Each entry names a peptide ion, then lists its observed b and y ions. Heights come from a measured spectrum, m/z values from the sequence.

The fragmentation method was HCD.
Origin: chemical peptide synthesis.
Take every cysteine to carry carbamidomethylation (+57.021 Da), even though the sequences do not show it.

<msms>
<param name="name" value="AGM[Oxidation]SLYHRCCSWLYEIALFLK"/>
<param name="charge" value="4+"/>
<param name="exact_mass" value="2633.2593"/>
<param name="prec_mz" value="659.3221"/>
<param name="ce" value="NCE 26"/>
<mz>147.113 260.197 296.197 352.739 407.265 498.792 509.209 520.349 591.386 601.258 644.273 670.271 704.471 763.310 819.852 833.513 901.384 965.905 996.576 1022.447</mz>
<intensity>5 5 2 6 12 6 9 19 53 2 6 6 44 39 100 39 31 61 18 2</intensity>
<ion>"y1" "y2" "y5++" "y6++" "y3" "y8++" "b12+++" "y4" "y5" "b14+++" "b15+++" "b11++" "y6" "b12++" "b13++" "y7" "b14++" "b15++" "y8" "b16++"</ion>
</msms>

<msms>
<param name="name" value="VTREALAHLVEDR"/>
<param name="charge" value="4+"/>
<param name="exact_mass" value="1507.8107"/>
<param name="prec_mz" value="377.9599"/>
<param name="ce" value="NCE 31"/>
<mz>175.119 201.123 290.146 316.174 357.224 384.704 419.188 420.222 436.905 439.746 470.588 476.764 486.267 496.288 512.283 518.257 557.304 576.804 631.341 670.388 741.425 768.400 839.437</mz>
<intensity>50 4 16 1 1 28 31 3 4 3 57 2 2 5 2 100 3 3 92 2 9 8 2</intensity>
<ion>"y1" "b2" "y2" "y5++" "b3" "y6++" "y3" "y7++" "y11+++" "b8++" "y12+++" "y8++" "b4" "b9++" "y9++" "y4" "b5" "y10++" "y5" "b6" "b7" "y6" "y7"</ion>
</msms>

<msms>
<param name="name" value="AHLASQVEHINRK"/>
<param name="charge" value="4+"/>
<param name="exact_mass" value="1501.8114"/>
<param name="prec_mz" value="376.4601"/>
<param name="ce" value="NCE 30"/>
<mz>147.113 209.103 265.674 303.214 322.187 334.204 393.224 398.725 417.257 448.259 480.257 530.341 608.315 667.400 796.442 895.511</mz>
<intensity>6 93 5 5 100 70 47 26 42 39 11 54 7 30 12 2</intensity>
<ion>"y1" "b2" "y4++" "y2" "b3" "y5++" "b4" "y6++" "y3" "y7++" "b5" "y4" "b6" "y5" "y6" "y7"</ion>
</msms>

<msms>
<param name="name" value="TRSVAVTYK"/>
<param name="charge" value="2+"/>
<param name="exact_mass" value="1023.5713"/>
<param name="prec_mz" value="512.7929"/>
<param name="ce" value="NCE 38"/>
<mz>147.113 258.150 310.176 358.208 411.224 515.294 614.362 715.410 878.473</mz>
<intensity>100 11 27 11 13 18 21 31 11</intensity>
<ion>"y1" "b5++" "y2" "b7++" "y3" "b5" "b6" "b7" "b8"</ion>
</msms>

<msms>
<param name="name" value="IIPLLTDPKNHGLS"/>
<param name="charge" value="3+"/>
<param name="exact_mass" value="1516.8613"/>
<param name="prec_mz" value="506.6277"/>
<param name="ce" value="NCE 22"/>
<mz>106.050 219.134 227.175 276.155 324.228 376.706 413.214 434.220 437.312 484.743 527.257 541.285 597.828 646.354 702.896 752.405 766.471 867.432 968.480 1081.564</mz>
<intensity>1 1 17 1 1 25 1 1 1 1 1 4 2 100 1 2 1 1 1 1</intensity>
<ion>"y1" "y2" "b2" "y3" "b3" "y7++" "y4" "y8++" "b4" "y9++" "y5" "y10++" "y11++" "y12++" "y13++" "y7" "b7" "y8" "y9" "y10"</ion>
</msms>

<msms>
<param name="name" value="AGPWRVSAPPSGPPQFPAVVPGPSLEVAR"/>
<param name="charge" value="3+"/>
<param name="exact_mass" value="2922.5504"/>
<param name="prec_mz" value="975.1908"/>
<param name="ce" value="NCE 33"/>
<mz>175.119 226.119 386.222 463.259 568.299 630.828 743.383 754.399 816.918 825.437 828.457 880.988 925.510 950.497 1024.579 1050.068 1106.574 1123.647 1163.596 1194.684 1291.737 1438.805 1485.760 1632.828 1663.917</mz>
<intensity>12 9 3 13 10 6 6 9 11 56 9 11 100 5 23 13 14 9 28 11 65 11 7 6 5</intensity>
<ion>"y1" "b3" "y7++" "y9++" "b5" "b13++" "b15++" "b7" "b16++" "b8" "y8" "y17++" "y9" "b19++" "y10" "y21++" "b11" "y11" "b12" "y12" "y13" "y14" "b15" "b16" "y16"</ion>
</msms>

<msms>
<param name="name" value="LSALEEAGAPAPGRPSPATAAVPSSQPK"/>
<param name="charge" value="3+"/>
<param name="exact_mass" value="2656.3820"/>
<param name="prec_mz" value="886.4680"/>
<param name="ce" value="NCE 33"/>
<mz>147.113 201.123 244.166 272.160 372.224 385.245 459.256 514.287 546.288 643.330 643.341 669.357 714.367 742.409 747.407 771.388 813.446 824.444 842.425 859.963 884.484 887.460 908.489 944.008 972.518 985.531 1008.031 1008.037 1010.515 1072.558 1137.080 1153.621 1193.622 1337.706 1672.865</mz>
<intensity>8 9 85 30 3 8 10 4 3 88 88 5 2 7 2 4 6 31 4 5 3 15 100 12 50 4 22 22 9 18 15 2 3 5 2</intensity>
<ion>"y1" "b2" "y2" "b3" "y3" "b4" "y4" "b5" "y5" "b6" "y6" "y14++" "b7" "y7" "y15++" "b8" "y8" "y17++" "b9" "y18++" "y9" "b19++" "y19++" "y20++" "y21++" "y10" "b22++" "y22++" "b11" "y23++" "y24++" "y12" "y25++" "y14" "b18"</ion>
</msms>

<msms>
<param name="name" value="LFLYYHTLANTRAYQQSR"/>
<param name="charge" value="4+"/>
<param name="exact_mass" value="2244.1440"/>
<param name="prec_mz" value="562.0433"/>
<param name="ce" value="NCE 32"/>
<mz>175.119 261.160 374.244 505.262 515.934 518.268 562.284 570.289 597.802 624.643 654.344 662.338 681.331 704.868 711.361 752.369 773.398 854.929 936.461 938.477 993.003</mz>
<intensity>5 38 1 1 37 2 15 24 21 36 41 60 2 100 31 6 84 64 27 1 2</intensity>
<ion>"y1" "b2" "b3" "y8++" "y13+++" "y4" "y9++" "y14+++" "y10++" "y15+++" "y11++" "y16+++" "y5" "y12++" "y17+++" "y6" "y13++" "y14++" "y15++" "b7" "y16++"</ion>
</msms>

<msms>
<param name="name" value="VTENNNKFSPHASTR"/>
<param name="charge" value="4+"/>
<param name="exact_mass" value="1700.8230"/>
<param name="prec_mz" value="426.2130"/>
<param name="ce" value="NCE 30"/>
<mz>175.119 201.123 286.151 334.677 363.199 378.193 420.214 434.236 451.728 458.229 501.243 515.775 534.925 571.295 572.797 629.818 668.347 670.323 686.839 751.361 755.379 902.448</mz>
<intensity>21 17 33 60 30 26 6 100 18 24 36 26 91 52 10 26 65 6 50 9 43 33</intensity>
<ion>"y1" "b2" "y5++" "y6++" "y3" "y7++" "y11+++" "y4" "y8++" "y12+++" "y13+++" "y9++" "y14+++" "y5" "y10++" "y11++" "y6" "b12++" "y12++" "y13++" "y7" "y8"</ion>
</msms>

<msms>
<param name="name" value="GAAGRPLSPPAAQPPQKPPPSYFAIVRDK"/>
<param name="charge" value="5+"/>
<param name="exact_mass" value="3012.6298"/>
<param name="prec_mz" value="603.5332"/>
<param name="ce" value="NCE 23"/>
<mz>129.066 147.113 200.103 255.643 312.185 315.700 351.219 355.701 404.227 413.226 424.753 452.754 463.922 488.272 506.285 510.278 517.309 523.791 587.820 614.009 623.362 630.393 639.355 656.695 680.374 695.380 701.430 704.053 710.394 736.404 768.755 797.766 848.499 871.983 920.509 975.537 984.539 1020.057 1046.574</mz>
<intensity>26 2 7 1 4 1 2 18 35 2 5 5 1 3 1 1 3 8 2 16 7 4 1 2 8 6 4 12 69 100 22 1 1 1 14 1 1 1 2</intensity>
<ion>"b2" "y1" "b3" "b6++" "b7++" "y5++" "y6++" "b8++" "b9++" "b5" "y7++" "b10++" "y12+++" "b11++" "y8++" "b6" "y4" "b12++" "b13++" "y16+++" "b7" "y5" "b20+++" "y17+++" "y18+++" "y12++" "y6" "y19+++" "b8" "y20+++" "y21+++" "y22+++" "y7" "y15++" "y16++" "b11" "y17++" "y18++" "b12"</ion>
</msms>

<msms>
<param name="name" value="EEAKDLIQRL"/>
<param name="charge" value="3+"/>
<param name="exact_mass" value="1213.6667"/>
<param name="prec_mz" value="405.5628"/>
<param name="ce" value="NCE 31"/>
<mz>132.102 259.092 265.176 288.203 416.262 443.279 478.798 529.346 573.251 642.430 686.336 757.457 885.552</mz>
<intensity>1 1 1 7 100 2 2 30 2 7 1 14 1</intensity>
<ion>"y1" "b2" "y4++" "y2" "y3" "y7++" "y8++" "y4" "b5" "y5" "b6" "y6" "y7"</ion>
</msms>